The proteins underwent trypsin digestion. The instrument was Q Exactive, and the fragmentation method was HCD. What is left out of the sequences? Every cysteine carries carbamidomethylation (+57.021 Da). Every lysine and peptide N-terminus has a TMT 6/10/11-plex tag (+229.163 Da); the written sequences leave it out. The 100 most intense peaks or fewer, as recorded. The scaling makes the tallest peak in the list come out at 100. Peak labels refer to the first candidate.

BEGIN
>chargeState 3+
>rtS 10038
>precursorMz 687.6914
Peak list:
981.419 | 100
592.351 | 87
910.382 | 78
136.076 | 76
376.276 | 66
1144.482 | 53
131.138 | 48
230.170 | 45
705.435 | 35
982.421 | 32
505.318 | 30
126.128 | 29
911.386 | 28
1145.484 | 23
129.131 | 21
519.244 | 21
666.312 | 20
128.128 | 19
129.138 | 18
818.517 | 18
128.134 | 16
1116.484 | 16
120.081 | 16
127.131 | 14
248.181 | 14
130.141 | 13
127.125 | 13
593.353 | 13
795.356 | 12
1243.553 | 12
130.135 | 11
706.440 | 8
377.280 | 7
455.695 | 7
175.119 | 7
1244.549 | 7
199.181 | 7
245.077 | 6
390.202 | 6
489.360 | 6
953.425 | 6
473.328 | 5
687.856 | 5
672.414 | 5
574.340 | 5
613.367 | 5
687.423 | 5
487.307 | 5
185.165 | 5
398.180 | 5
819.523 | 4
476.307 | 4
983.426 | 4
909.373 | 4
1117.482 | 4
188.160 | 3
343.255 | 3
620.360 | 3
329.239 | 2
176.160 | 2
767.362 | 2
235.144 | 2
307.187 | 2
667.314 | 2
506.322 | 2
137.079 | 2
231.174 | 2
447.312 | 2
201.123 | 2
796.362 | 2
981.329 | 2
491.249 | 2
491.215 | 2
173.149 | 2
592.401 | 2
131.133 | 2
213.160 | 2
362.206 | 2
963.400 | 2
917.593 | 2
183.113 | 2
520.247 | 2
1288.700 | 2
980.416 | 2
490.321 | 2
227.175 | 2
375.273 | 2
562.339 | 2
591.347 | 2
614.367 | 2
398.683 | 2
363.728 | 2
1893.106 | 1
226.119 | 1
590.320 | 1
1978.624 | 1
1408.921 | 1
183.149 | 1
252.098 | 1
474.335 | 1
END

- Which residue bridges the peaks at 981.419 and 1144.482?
  The spacing of 163.063 matches tyrosine (Y), whose residue mass is 163.063.

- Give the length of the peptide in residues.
  Residues: 13.

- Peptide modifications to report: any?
  Yes. Present: deamidation on Q4.

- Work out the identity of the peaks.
  immonium F = 120.081; reporter = 126.128; reporter = 127.125; reporter = 127.131; reporter = 128.128; reporter = 128.134; reporter = 129.131; reporter = 129.138; reporter = 130.135; reporter = 130.141; reporter = 131.133; reporter = 131.138; immonium Y = 136.076; immonium Y iso1 = 137.079; int. LS-H2O = 183.113; int. VL-CO = 185.165; int. LL-CO = 199.181; int. LS = 201.123; int. VL = 213.160; int. LL = 227.175; tag ion = 230.170; tag ion iso1 = 231.174; int. Q[Deamidated]D = 245.077; a1 = 362.206; y1 = 376.276; y1 iso1 = 377.280; b1 = 390.202; y2-H2O = 487.307; a2 = 491.249; y2 = 505.318; y2 iso1 = 506.322; b2 = 519.244; b2 iso1 = 520.247; y3-H2O = 574.340; y3 = 592.351; y3 iso1 = 593.353; b3 = 666.312; b3 iso1 = 667.314; y4-H2O = 687.423; y4 = 705.435; y4 iso1 = 706.440; a4 = 767.362; b4 = 795.356; b4 iso1 = 796.362; y5 = 818.517; y5 iso1 = 819.523; b5 = 910.382; b5 iso1 = 911.386; y6 = 917.593; a6 = 953.425; b6 = 981.419; b6 iso1 = 982.421; b6 iso2 = 983.426; a7 = 1116.484; a7 iso1 = 1117.482; b7 = 1144.482; b7 iso1 = 1145.484; b8 = 1243.553; b8 iso1 = 1244.549

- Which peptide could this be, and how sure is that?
  CEFQ[Deamidated]DAYVLLSEK 99%

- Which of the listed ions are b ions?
  b1, b2, b3, b4, b5, b6, b7 and b8.